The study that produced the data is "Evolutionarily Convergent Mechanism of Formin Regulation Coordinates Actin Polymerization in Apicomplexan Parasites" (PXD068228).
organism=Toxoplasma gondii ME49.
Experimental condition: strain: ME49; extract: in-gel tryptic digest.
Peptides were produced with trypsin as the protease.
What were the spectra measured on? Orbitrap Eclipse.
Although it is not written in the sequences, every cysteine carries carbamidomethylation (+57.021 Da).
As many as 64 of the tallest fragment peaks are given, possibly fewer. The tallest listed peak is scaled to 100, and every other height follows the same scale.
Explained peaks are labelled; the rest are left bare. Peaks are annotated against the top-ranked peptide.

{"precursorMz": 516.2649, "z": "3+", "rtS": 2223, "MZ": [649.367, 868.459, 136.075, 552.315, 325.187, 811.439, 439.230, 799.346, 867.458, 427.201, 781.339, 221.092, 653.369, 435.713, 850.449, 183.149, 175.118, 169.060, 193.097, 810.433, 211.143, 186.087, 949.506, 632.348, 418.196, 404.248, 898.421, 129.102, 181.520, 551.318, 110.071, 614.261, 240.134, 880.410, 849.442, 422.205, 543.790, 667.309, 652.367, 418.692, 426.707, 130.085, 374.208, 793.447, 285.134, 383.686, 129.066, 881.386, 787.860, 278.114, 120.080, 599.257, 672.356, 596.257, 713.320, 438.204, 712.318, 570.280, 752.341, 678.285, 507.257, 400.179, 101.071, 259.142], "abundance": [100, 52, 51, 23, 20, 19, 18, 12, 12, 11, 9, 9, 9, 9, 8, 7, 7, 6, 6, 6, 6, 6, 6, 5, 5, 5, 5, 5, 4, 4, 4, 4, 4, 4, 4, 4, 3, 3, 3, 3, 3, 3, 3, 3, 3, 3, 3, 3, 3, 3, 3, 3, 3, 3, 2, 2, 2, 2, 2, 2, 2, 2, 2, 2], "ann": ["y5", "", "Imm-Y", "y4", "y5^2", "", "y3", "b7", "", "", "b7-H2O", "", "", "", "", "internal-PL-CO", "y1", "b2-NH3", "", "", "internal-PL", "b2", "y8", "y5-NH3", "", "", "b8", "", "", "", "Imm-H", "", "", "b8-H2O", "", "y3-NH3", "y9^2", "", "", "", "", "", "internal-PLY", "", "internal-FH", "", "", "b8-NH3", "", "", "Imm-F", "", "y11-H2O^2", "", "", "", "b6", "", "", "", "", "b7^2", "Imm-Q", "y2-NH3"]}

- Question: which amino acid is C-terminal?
  Arginine, written R.

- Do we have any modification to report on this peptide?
  Nope.

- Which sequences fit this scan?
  {"GQQFHNSVPLYTR": "99%"}
Another precursor seems to contribute: YGGTTFGSIK, charge 2, m/z 515.76; its peaks: b2 221.092 | b3 278.114 | y4 404.248 | y5 551.318 | y6 652.367 | y8 810.433 | y9 867.458